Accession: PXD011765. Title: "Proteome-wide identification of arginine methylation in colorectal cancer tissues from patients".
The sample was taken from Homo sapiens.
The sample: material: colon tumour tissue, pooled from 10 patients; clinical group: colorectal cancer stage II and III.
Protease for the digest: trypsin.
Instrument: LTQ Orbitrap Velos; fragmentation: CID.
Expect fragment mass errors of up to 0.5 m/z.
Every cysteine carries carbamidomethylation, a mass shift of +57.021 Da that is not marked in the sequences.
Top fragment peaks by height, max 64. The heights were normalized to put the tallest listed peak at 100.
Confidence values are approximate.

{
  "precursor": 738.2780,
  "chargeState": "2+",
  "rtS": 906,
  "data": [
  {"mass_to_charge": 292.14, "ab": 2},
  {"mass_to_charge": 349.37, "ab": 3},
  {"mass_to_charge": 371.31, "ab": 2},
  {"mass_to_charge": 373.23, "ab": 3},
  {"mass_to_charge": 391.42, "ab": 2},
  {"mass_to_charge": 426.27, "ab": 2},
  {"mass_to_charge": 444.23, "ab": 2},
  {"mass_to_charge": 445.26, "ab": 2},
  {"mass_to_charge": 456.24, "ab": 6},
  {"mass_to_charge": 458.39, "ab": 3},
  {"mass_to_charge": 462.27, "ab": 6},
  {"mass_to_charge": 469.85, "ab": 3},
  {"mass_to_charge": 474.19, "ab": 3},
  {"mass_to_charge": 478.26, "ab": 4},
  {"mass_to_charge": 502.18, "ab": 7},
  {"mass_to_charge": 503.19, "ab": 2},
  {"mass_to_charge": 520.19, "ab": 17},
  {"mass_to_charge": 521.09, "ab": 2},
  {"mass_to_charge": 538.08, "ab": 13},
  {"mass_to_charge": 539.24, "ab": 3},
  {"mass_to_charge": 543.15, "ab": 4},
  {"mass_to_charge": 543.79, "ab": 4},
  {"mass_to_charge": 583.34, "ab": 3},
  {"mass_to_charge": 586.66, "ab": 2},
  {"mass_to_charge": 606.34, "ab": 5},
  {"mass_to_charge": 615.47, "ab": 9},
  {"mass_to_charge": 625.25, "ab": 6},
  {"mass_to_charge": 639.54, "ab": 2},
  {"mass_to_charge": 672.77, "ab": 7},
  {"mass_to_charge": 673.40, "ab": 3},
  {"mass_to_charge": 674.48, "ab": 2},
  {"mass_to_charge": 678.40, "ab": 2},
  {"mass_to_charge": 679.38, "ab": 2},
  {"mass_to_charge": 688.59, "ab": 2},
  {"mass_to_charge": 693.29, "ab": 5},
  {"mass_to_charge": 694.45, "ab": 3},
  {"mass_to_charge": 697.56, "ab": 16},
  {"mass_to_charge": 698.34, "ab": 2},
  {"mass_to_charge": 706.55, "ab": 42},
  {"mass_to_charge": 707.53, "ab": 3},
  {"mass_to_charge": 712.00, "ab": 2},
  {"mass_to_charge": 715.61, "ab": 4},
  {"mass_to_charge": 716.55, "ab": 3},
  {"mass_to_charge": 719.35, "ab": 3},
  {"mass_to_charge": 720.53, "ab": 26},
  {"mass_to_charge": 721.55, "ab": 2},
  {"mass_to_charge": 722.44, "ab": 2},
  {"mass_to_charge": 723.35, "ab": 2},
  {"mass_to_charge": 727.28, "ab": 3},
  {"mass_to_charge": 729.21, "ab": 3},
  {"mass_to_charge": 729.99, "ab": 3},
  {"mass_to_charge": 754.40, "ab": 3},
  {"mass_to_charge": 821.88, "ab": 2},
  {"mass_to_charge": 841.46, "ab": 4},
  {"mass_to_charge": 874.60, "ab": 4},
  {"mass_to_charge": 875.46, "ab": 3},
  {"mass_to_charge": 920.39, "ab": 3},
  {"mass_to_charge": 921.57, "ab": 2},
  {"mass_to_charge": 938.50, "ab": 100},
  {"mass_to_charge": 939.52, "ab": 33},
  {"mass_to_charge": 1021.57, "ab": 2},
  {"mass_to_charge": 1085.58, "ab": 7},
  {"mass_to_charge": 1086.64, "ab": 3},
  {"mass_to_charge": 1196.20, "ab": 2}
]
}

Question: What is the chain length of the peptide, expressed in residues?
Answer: It contains 13 residues.

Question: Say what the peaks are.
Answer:
ion	m/z
y3 +SSR	349.37
y4 +E	478.26
y5 +M[Oxidation]	625.25
y6 +E	754.40
y7 +S	841.46
y8 +P	938.50
y8²⁺	469.85
y9 +M[Oxidation]	1085.58
y11²⁺ +GS	615.47
b5	538.08
y8-H2O	920.39
b4-H2O	373.23
b5-H2O	520.19
b5-H2O iso1	521.09
b5 iso1	539.24
y8-H2O iso1	921.57
y8 iso1	939.52
y9 iso1	1086.64

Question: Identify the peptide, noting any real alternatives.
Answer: MDGSM[Oxidation]PSEM[Oxidation]ESSR
Assignment confidence: 99%

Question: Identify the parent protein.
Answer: cTAGE family member 15 (CTAGE15, A4D2H0), residues 653 to 665; it is shared, with other genes numbering 3.